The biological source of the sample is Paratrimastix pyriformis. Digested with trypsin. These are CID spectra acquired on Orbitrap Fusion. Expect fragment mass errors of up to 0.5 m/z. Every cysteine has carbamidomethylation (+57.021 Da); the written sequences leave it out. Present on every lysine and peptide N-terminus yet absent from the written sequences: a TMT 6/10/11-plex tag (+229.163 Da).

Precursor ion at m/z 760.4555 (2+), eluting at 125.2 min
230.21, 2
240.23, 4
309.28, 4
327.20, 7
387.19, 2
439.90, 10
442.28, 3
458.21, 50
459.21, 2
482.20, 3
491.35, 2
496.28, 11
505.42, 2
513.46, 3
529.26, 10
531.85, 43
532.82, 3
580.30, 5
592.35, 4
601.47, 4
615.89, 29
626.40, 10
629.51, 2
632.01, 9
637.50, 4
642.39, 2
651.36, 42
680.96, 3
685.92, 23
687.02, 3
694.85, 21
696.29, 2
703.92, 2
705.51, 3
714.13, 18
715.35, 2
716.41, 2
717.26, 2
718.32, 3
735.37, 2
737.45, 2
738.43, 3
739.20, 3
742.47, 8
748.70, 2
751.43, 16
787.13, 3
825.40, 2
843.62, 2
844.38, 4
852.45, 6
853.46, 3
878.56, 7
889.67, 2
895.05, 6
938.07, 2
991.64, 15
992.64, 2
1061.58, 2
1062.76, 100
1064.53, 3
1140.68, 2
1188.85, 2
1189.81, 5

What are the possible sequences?
  IVAIHDLAPAASL [99%]

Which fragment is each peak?
b6²⁺ at 439.90; b2 at 442.28; y5 at 458.21; y5+i at 459.21; b7²⁺ or b3-NH3 at 496.28; b3 at 513.46; y6 at 529.26; b8²⁺ at 531.85; b10²⁺ at 615.89; b4 at 626.40; y7 at 642.39; b11²⁺ at 651.36; b12-H2O²⁺ at 685.92; b12²⁺ at 694.85; precursor-H2O²⁺ at 751.43; b6 at 878.56; b7 at 991.64; b7+i at 992.64; b8 at 1062.76

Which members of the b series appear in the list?
b2, b3, b4, b6, b7, b8, b10, b11 and b12.

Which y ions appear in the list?
y5, y6 and y7.

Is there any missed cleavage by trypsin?
It has none.

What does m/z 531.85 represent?
m/z 531.85 is due to b8²⁺, that is, the first 8 residues (IVAIHDLA), charge 2+.